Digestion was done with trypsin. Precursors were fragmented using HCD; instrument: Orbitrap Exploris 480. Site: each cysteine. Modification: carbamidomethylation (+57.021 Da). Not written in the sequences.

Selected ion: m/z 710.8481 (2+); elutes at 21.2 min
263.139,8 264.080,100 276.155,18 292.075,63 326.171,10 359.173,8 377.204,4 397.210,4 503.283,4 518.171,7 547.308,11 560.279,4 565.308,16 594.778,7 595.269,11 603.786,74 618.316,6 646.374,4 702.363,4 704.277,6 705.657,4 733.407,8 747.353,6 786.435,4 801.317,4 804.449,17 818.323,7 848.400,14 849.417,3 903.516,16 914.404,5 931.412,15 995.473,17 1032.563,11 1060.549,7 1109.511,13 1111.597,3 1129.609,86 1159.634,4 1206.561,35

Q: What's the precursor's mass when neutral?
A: The m/z less the proton mass (1.00728), all multiplied by 2, is 1419.682 Da.

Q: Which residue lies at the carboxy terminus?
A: Glutamate (E).

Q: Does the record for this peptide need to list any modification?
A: None.

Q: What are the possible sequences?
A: TLPNFTEDNIKE
Match confidence: near certain, 99%
Alternatives: -

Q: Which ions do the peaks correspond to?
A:
603.786	y10++
1206.561	y10
276.155	y2
995.473	y8
848.400	y7
1109.511	y9
595.269	y10-NH3++
359.173	int. PNF
594.778	y10-H2O++
747.353	y6
503.283	y4